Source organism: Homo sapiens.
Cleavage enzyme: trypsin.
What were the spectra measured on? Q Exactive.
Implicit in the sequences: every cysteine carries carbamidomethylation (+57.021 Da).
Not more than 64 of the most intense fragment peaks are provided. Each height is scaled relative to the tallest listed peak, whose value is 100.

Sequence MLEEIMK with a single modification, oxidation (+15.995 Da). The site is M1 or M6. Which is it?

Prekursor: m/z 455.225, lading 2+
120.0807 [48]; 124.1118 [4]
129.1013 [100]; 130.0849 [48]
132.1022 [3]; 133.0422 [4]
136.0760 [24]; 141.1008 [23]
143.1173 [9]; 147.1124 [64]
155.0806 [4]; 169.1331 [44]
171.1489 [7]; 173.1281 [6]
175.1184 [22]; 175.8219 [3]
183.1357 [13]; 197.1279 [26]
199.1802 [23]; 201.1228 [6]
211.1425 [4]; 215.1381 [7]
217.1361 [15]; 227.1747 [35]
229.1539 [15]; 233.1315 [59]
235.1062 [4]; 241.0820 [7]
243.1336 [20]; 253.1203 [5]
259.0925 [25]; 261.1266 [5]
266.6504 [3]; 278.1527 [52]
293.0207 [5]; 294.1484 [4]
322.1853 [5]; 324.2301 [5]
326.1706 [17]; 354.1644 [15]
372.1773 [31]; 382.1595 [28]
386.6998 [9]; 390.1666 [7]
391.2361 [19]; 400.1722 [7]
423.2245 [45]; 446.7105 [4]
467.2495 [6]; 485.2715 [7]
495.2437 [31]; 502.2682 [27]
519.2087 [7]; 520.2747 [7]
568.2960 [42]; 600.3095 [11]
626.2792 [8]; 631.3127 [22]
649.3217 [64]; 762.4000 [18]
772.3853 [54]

Checked against y2 at 278.1527, y3 at 391.2361 and y5 at 649.3217: M1 fits, no fit for M6. It sits on M1: M[Oxidation]LEEIMK.

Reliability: 99%
Peak assignments:
- y1 +K, 147.1124
- y2 +M, 278.1527
- y3 +I, 391.2361
- y4 +E, 520.2747
- y5 +E, 649.3217
- y6 +L, 762.4000
- b2 +M[Oxidation]L, 261.1266
- b3 +E, 390.1666
- b4 +E, 519.2087
- y1-18, 129.1013
- y1-17, 130.0849
- y4-18, 502.2682
- y5-18, 631.3127
- b2-64, 197.1279
- b3-64, 326.1706
- b5-64, 568.2960
- a2, 233.1315
- parent-64^2, 423.2245
- parent-17^2, 446.7105
- LEE-18 internal, 354.1644
- LEE internal, 372.1773